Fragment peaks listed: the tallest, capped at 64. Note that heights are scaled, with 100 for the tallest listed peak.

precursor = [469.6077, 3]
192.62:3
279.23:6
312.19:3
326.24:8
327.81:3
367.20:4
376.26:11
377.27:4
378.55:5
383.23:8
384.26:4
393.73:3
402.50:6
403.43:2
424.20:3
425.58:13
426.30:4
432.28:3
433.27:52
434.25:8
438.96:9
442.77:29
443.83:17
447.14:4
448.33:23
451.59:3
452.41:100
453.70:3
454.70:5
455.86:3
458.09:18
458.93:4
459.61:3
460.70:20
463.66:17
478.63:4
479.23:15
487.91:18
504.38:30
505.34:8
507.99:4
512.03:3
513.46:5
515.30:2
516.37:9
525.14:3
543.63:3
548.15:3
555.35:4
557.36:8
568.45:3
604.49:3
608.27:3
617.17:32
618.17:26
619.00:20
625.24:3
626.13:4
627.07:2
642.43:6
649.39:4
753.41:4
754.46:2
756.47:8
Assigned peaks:
y(4)^2+: 326.24
y(1): 376.26
y(1) isotope: 377.27
y(5)^2+: 383.23
y(2): 433.27
y(2) isotope: 434.25
y(6)-18^2+: 438.96
b(6)^2+: 452.41
precursor-18^3+: 463.66
b(7)-18^2+ or b(7)-17^2+: 479.23
b(7)^2+: 487.91
y(3): 504.38
y(3) isotope: 505.34
b(3): 513.46
b(8)^2+: 516.37
b(4): 642.43
b(5): 756.47
Best hit: [TMT6plex]-VIAENM[Oxidation]AGK[TMT6plex], 99%
Molecular formula: C55[13C]8H109N13[15N]2O18S | Mass error: +0.6 ppm | Explained intensity: 48% | Cleavages seen: 6 of 8 | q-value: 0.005 | Source protein: Titin (Ttn, A2ASS6) | Position in protein: 23122-23130 | Observed mass: 1405.801 Da | Order taken from the database: V1-A3

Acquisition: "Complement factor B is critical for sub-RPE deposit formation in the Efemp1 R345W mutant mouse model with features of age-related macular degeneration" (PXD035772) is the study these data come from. organism=Mus musculus. The digesting enzyme was trypsin. Note that the data were acquired on Orbitrap Fusion Lumos with CID fragmentation. Low-resolution MS/MS; allow 0.5 m/z on fragment masses.